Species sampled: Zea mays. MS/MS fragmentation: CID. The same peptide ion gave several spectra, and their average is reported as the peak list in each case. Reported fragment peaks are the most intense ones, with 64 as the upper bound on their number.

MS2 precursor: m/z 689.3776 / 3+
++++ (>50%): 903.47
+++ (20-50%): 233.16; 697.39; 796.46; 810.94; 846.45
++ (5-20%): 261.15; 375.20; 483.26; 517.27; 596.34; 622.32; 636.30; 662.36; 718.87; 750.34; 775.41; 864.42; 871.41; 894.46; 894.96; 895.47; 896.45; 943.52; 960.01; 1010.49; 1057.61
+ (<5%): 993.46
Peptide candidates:
1) FINAALNHELFVTIAQHK - 0.99
Formula: C96H148N26O25; Calculated mass: 2065.1109 Da; Matched intensity: 86%; Backbone bonds with an ion: 12 of 17; Stretches of unproven order: N7-E9, A15-K18
Labelled peaks:
m/z 233.16: a2
m/z 261.15: b2
m/z 375.20: b3
m/z 483.26: y4
m/z 517.27: b5
m/z 596.34: y5
m/z 697.39: y6
m/z 718.87: y12++
m/z 775.41: y13++
m/z 796.46: y7
m/z 810.94: y14++
m/z 846.45: y15++
m/z 864.42: b8-NH3
m/z 894.46: y16-H2O++
m/z 894.96: y16-NH3++
m/z 895.47: y16-NH3++ iso1
m/z 903.47: y16++
m/z 943.52: y8
m/z 960.01: y17++
m/z 993.46: b9-NH3
m/z 1010.49: b9